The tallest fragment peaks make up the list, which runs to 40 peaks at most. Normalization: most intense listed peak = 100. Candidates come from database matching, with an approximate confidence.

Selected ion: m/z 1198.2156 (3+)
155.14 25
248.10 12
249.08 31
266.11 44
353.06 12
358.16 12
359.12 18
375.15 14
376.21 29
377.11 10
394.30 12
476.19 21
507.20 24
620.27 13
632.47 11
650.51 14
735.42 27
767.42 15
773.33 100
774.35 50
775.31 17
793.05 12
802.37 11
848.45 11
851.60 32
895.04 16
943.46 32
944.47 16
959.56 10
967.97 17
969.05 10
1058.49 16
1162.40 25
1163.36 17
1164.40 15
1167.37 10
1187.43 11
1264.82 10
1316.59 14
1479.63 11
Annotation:
ion	m/z
b(2)-H2O	248.10
b(2)-NH3	249.08
b(2)	266.11
y(3)-NH3	358.16
y(3)	375.15
b(3)-H2O	376.21
y(4)	476.19
b(4)	507.20
b(5)	620.27
b(11)++	650.51
b(6)	735.42
b(13)++	767.42
y(7)	773.33
y(7) isotope	774.35
b(14)-H3PO4++	802.37
b(7)	848.45
b(15)-H3PO4++ or b(22)-H3PO4+++	851.60
b(16)-H3PO4++	895.04
y(9)	943.46
y(9) isotope	944.47
y(10)	1058.49
y(11)	1187.43
y(12)	1316.59
y(13)	1479.63
Leading candidate: HQQLLDLAQDHFSS[+79.9663]VSQVYEEDAVPSITPCR (0.40); else HQQLLDLAQDHFSSVS[+79.9663]QVYEEDAVPSITPCR (0.40); else HQQLLDLAQDHFS[+79.9663]SVSQVYEEDAVPSITPCR (0.15)
Source protein: Cytochrome b-c1 complex subunit 1, mitochondrial (Uqcrc1, Q68FY0); Species: Rattus norvegicus

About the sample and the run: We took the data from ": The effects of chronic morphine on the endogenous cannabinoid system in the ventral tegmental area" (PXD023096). Biological source: Rattus norvegicus. Experimental condition: strain: Sprague Dawley; material: ventral tegmental area tissue; extract: RIPA lysate, SDS-PAGE in-gel trypsin digest. These spectra were measured on Orbitrap Fusion Lumos. The fragment scans are low resolution (about ±0.5 m/z).